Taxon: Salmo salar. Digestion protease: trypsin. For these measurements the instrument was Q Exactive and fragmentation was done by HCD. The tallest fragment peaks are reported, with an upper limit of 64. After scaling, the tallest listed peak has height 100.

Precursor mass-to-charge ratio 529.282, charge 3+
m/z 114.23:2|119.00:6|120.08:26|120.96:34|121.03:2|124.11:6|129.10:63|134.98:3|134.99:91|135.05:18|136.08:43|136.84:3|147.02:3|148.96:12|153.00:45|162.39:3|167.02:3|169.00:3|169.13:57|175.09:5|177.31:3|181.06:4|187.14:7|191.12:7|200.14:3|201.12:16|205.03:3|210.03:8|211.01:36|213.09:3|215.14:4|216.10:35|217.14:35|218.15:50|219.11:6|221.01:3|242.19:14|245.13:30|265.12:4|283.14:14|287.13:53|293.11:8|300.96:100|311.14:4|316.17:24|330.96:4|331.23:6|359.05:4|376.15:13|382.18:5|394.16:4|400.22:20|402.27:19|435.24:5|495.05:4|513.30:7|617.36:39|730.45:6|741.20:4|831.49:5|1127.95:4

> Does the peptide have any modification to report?
No, none to report.

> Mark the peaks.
{"287.13": "internal SQA", "218.15": "y2", "136.08": "imm Y", "617.36": "y6", "217.14": "a2", "245.13": "b2", "120.08": "imm F", "316.17": "b3", "400.22": "internal ISQA", "402.27": "y4", "201.12": "y2-NH3", "376.15": "internal YET-H2O", "513.30": "y5-NH3", "730.45": "y7", "331.23": "y3", "382.18": "internal AFY", "831.49": "y8", "394.16": "internal YET", "200.14": "y2-H2O"}

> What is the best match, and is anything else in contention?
{"LMAFYETISQAIKA": 0.99}

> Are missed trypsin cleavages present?
1 found, after K13.

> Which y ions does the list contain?
y2, y3, y4, y6, y7 and y8.